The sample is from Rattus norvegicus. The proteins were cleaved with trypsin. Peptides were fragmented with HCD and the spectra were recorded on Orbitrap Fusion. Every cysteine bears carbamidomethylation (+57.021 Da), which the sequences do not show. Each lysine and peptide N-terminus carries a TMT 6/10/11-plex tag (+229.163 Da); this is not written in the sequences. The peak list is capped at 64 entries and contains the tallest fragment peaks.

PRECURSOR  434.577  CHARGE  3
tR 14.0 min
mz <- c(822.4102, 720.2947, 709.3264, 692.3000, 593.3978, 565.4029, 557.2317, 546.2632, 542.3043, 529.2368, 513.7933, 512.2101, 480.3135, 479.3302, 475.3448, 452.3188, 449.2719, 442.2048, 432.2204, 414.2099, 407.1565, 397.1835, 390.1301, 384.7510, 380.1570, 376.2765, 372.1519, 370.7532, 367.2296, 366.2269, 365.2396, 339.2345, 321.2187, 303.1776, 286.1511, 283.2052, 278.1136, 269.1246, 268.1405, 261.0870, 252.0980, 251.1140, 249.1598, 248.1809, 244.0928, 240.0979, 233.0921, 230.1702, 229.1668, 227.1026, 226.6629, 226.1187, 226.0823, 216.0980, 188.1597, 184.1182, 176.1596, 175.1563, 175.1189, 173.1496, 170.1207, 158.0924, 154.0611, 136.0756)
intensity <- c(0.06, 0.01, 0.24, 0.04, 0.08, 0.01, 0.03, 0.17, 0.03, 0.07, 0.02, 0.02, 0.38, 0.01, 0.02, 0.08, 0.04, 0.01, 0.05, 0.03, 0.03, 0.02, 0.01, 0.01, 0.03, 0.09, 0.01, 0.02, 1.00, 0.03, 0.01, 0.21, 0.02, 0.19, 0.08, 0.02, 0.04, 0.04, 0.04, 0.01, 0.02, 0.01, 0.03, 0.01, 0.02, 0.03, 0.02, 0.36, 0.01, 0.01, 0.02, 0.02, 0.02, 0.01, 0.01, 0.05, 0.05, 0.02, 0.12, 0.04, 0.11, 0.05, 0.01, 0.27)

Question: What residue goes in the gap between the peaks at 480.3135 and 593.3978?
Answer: The spacing of 113.0843 matches leucine or isoleucine (L/I), whose residue mass is 113.0841.

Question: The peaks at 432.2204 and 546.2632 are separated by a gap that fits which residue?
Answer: Gap: 114.0428 | Match: asparagine (N) | Residue mass: 114.0429

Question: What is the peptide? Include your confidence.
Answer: HILYNEQR, 0.99

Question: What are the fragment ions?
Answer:
136.0756 imm(Y)
158.0924 y1-17
175.1189 y1
184.1182 b1^2
216.0980 internal-NE-28
226.0823 internal-NE-18
230.1702 tag ion
244.0928 internal-NE
278.1136 internal-YN
286.1511 y2-17
303.1776 y2
339.2345 a1
367.2296 b1
372.1519 internal-NEQ
407.1565 internal-YNE
414.2099 y3-18
432.2204 y3
452.3188 a2
480.3135 b2
529.2368 y4-17
546.2632 y4
565.4029 a3
593.3978 b3
692.3000 y5-17
709.3264 y5
822.4102 y6

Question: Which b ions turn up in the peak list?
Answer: b1, b2 and b3.

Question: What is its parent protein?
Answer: Signal transducer and activator of transcription 5A (Stat5a, Q62771), residues 111 to 118; the same sequence is also encoded elsewhere (other genes: 1).

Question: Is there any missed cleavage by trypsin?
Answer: None were missed.